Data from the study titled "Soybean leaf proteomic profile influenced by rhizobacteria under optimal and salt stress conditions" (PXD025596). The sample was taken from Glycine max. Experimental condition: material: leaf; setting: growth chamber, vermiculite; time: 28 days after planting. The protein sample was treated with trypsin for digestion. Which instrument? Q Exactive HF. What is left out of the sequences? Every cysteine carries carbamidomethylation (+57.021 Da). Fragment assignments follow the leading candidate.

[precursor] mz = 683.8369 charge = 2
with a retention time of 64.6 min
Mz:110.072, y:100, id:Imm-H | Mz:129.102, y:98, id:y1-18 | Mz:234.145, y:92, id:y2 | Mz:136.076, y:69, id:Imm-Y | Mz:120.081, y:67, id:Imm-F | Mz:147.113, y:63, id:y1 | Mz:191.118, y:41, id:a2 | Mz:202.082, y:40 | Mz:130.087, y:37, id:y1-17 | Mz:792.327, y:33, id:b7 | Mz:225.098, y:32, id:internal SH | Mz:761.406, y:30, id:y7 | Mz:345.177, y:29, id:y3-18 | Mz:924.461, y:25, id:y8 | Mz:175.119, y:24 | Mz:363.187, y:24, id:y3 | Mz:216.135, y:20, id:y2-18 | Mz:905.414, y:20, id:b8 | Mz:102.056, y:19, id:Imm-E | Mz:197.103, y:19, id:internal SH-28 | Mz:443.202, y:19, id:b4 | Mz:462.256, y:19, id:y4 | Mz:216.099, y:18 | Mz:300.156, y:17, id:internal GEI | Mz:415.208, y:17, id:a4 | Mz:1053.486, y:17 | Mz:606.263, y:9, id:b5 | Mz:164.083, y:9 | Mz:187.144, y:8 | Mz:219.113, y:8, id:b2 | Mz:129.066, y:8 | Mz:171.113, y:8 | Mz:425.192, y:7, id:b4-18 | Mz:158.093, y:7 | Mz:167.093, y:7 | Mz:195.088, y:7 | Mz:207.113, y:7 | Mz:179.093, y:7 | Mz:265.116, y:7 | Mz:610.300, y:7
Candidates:
  AFSHYGEIVESK (prob. 0.99)
PTMs: none | Chemical formula: C62H91N15O20 | Theoretical neutral mass: 1365.6565 Da | Explained intensity: 83% | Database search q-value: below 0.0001 | Precursor neutral mass: 1365.659 Da | Residues whose order the peaks leave open: A1-F2, S3-H4, G6-E7